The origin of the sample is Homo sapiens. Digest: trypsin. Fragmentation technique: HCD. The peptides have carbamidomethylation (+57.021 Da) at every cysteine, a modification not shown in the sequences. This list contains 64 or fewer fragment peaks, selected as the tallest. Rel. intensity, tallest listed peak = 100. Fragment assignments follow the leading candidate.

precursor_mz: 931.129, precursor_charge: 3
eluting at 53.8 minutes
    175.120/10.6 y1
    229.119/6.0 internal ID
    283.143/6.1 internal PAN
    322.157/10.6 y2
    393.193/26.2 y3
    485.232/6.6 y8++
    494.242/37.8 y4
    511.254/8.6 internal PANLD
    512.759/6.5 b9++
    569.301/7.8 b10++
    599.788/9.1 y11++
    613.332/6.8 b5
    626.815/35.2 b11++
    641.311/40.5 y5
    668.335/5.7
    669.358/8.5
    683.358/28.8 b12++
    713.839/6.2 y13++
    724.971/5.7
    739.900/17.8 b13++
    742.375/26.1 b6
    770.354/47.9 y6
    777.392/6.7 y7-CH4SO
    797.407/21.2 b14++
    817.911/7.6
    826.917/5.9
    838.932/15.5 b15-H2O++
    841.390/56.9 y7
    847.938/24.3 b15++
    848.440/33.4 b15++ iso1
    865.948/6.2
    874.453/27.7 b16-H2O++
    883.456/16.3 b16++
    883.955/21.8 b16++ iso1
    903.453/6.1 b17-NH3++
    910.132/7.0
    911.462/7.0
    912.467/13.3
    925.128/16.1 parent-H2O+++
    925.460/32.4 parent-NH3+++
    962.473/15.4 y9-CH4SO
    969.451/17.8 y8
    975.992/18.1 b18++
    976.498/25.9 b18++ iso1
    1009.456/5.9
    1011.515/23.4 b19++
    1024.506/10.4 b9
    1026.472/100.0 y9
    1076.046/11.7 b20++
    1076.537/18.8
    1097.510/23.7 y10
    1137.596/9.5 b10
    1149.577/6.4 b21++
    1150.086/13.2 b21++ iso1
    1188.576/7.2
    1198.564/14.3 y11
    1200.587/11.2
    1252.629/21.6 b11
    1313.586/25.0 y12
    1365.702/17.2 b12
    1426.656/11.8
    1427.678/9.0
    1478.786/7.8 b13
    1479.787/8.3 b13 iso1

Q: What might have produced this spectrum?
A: IRIDDEPANLDILDTAGQAEFTAM(+15.99)R (99%)

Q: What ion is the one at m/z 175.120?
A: Peak at m/z 175.120, assigned y1: the last residue (R), charge 1+.

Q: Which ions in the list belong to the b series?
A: b5, b6, b9, b10, b11, b12, b13, b14, b15, b16, b18, b19, b20 and b21.